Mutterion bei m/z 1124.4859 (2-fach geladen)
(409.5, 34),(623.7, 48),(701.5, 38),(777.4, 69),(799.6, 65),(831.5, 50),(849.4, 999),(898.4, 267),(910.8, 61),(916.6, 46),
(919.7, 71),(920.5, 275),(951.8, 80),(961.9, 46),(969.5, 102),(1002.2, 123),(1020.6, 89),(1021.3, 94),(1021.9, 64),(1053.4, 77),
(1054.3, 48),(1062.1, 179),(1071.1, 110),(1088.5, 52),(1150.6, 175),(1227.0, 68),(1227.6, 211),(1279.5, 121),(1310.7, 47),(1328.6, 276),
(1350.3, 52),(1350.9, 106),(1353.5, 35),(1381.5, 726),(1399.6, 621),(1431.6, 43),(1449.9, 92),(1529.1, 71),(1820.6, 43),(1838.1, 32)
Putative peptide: (+26.02)-QGEEEAEVAEETAPETETTTA (very weak, 35%)
Neutral mass: 2246.957 Da
Annotation:
(409.5, 34) "unknown",(623.7, 48) "unknown",(701.5, 38) "unknown",(777.4, 69) "unknown",(799.6, 65) "b(7)+",(831.5, 50) "y(8)-H2O+",(849.4, 999) "y(8)+",(898.4, 267) "b(8)+",(910.8, 61) "unknown",(916.6, 46) "unknown",
(919.7, 71) "unknown",(920.5, 275) "y(9)+",(951.8, 80) "unknown",(961.9, 46) "unknown",(969.5, 102) "b(9)+",(1002.2, 123) "unknown",(1020.6, 89) "unknown",(1021.3, 94) "y(10)+",(1021.9, 64) "unknown",(1053.4, 77) "unknown",
(1054.3, 48) "unknown",(1062.1, 179) "unknown",(1071.1, 110) "unknown",(1088.5, 52) "unknown",(1150.6, 175) "y(11)+",(1227.0, 68) "unknown",(1227.6, 211) "b(11)+",(1279.5, 121) "y(12)+",(1310.7, 47) "b(12)-H2O+",(1328.6, 276) "b(12)+",
(1350.3, 52) "unknown",(1350.9, 106) "y(13)+",(1353.5, 35) "unknown",(1381.5, 726) "b(13)-H2O+",(1399.6, 621) "b(13)+",(1431.6, 43) "y(14)-H2O+",(1449.9, 92) "y(14)+",(1529.1, 71) "unknown",(1820.6, 43) "unknown",(1838.1, 32) "b(17)-H2O+"

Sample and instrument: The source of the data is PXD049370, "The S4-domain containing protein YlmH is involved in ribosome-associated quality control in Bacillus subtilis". Biological source: Bacillus subtilis subsp. subtilis str. 168. The peptides come from proteins digested with trypsin. Data acquired on Q Exactive Plus. Low-resolution MS/MS; allow 0.5 m/z on fragment masses.